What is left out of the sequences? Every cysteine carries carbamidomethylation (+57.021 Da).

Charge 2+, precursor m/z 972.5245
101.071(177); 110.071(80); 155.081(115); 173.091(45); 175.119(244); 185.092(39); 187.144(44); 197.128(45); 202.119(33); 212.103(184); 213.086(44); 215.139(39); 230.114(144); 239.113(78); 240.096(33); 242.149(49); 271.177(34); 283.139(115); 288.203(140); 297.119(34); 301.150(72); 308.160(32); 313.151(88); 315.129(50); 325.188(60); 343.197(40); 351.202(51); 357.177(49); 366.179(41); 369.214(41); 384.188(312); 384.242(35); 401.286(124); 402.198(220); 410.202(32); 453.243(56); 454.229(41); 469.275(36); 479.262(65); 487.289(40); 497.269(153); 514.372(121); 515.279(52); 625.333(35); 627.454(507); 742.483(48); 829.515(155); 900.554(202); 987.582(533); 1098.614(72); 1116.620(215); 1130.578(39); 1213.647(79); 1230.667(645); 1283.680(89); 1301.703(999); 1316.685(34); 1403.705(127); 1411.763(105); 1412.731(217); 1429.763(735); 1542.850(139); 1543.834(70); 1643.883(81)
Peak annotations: 1301.703 [y12], 1429.763 [y13], 1230.667 [y11], 987.582 [y9], 627.454 [y5], 384.188 [b4-H2O], 175.119 [y1], 402.198 [b4], 1412.731 [y13-NH3], 1116.620 [y10], 900.554 [y8], 212.103 [internal-TQ-H2O], 101.071 [Imm-Q], 829.515 [y7], 497.269 [b5-H2O], 230.114 [internal-TQ], 288.203 [y2], 1542.850 [y14], 401.286 [y3], 514.372 [y4], 283.139 [b3-H2O], 155.081 [b2-H2O], 1411.763 [y13-H2O], 1283.680 [y12-H2O], 1643.883 [y15], 1213.647 [y11-NH3], 1098.614 [y10-H2O], 301.150 [b3], 325.188 [internal-QTL-H2O], 515.279 [b5], 315.129 [internal-ANE], 242.149 [internal-LQ], 742.483 [y6], 197.128 [internal-TL-H2O], 173.091 [b2], 187.144 [internal-TL-CO], 343.197 [internal-QTL], 487.289 [a5], 215.139 [internal-TL], 625.333 [b6-H2O], 297.119 [internal-ANE-H2O], 271.177 [y2-NH3], 202.119 [internal-TQ-CO]
Sequences that fit:
1. ATQTLQANESASDILILR, probability 99%
Modifications: none | Chemical formula: C82H142N24O30 | Precursor error: +1.1 ppm | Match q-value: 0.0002 | Neutral mass: 1943.034 Da

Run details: Sample details: material: cells. Proteins were digested with trypsin. The peptides were measured on Orbitrap Fusion Lumos.